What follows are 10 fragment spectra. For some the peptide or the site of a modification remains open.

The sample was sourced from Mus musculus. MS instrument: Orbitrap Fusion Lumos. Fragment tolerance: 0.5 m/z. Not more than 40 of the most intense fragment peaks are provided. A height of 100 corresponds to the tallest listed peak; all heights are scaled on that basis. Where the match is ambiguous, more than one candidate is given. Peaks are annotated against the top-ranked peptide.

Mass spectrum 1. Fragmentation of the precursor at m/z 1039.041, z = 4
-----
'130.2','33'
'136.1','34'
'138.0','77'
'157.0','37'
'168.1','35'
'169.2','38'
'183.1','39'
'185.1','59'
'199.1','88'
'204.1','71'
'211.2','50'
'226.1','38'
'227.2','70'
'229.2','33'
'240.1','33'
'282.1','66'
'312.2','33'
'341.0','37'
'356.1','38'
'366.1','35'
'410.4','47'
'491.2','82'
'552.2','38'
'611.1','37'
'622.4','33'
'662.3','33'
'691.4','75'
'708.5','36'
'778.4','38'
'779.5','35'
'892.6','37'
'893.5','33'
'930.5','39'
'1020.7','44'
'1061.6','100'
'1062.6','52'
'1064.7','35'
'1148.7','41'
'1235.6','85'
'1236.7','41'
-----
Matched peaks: none made
Call: unassigned

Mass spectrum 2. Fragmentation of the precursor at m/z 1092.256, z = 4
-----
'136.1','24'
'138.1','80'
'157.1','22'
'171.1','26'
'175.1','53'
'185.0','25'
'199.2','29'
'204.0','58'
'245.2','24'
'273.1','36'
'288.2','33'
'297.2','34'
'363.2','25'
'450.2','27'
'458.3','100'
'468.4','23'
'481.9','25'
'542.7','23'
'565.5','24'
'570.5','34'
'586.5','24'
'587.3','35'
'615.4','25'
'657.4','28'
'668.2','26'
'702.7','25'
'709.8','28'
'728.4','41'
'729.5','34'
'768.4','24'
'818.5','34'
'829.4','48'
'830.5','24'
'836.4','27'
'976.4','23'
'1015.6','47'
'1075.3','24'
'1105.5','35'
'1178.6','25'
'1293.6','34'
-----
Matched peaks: none made
Call: no reliable match

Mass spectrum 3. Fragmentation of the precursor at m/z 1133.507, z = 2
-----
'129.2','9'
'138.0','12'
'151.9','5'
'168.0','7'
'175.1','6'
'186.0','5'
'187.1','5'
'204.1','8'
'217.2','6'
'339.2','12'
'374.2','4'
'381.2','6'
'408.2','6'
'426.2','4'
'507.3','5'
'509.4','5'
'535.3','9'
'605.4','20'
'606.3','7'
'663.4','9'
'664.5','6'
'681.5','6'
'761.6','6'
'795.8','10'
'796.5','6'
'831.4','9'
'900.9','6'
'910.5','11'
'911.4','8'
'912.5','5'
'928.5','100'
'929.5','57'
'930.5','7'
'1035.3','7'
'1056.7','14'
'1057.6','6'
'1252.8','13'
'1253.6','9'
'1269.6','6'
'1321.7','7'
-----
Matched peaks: none made
Call: no peptide assigned

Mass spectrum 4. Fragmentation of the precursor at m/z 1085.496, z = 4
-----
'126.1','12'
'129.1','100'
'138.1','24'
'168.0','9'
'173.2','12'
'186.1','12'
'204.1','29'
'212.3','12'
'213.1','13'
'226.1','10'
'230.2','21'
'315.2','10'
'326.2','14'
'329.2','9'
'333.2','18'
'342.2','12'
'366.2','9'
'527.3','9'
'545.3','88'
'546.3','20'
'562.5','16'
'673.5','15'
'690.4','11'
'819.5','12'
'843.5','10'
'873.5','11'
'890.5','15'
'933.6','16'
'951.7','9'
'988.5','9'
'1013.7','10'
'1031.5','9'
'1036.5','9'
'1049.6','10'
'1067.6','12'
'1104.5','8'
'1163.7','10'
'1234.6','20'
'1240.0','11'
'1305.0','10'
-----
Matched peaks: none made
Call: none found

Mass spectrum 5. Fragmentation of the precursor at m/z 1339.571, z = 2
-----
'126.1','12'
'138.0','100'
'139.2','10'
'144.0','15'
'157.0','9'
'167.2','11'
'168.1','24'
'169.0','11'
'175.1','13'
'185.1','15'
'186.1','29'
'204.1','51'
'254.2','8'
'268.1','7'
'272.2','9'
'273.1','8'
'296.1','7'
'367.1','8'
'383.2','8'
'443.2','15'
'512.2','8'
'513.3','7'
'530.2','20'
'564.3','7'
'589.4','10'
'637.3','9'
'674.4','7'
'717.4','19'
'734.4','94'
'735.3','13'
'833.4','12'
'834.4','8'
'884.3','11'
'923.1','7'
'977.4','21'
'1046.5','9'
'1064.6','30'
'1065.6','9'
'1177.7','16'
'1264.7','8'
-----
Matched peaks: none made
Call: not identified

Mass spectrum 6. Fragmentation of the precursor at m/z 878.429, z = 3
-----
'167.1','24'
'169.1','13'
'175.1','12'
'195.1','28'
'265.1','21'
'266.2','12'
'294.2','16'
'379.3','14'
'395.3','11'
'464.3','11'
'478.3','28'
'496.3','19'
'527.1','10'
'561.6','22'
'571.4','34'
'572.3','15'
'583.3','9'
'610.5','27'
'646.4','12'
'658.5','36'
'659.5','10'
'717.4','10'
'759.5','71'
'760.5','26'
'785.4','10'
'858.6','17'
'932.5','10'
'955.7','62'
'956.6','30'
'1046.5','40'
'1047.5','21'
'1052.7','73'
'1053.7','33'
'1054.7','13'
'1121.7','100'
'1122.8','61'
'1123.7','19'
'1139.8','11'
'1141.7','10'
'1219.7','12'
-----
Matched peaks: none made
Call: unassigned

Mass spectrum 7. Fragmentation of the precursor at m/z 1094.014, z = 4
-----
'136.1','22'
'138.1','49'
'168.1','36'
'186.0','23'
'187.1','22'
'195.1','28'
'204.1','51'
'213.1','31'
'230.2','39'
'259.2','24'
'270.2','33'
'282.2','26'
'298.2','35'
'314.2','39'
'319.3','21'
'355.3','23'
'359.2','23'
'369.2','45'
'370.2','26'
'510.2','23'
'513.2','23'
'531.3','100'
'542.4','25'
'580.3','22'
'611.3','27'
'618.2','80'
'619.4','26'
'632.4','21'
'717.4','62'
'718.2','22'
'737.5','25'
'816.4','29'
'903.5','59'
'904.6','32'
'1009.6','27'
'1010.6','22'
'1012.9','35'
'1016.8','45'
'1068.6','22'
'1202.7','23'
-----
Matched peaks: none made
Call: unknown

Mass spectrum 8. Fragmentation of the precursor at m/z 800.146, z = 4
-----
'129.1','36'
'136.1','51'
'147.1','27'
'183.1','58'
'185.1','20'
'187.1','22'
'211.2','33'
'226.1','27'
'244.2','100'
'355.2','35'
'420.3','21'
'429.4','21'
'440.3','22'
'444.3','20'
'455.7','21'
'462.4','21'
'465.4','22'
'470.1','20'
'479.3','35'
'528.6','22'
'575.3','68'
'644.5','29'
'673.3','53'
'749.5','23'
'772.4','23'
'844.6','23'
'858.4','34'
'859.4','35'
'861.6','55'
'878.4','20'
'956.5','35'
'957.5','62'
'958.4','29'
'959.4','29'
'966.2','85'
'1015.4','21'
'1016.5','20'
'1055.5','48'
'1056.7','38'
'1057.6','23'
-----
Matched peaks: none made
Call: not identified

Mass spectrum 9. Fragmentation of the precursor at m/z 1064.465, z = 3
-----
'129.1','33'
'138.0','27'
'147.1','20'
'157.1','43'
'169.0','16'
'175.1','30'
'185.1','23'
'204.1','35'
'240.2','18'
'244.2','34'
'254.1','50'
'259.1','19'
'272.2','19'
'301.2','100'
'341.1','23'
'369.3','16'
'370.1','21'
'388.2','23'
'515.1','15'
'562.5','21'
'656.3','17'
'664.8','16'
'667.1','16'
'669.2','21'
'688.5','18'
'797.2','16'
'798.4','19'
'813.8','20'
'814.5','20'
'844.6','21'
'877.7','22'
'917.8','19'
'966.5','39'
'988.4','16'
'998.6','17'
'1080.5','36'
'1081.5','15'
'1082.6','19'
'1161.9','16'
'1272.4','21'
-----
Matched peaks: none made
Call: unassigned

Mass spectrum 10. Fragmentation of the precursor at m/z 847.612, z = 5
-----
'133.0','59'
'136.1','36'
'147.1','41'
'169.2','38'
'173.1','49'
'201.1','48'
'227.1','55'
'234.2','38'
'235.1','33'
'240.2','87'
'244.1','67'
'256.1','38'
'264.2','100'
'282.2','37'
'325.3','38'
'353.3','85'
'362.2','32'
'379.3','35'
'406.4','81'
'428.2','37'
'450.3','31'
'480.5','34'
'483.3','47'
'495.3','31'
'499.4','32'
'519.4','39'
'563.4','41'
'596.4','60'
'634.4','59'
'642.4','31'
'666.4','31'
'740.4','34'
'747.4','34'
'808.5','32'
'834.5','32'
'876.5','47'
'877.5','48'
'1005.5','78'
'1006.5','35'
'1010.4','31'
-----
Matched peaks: none made
Call: no confident match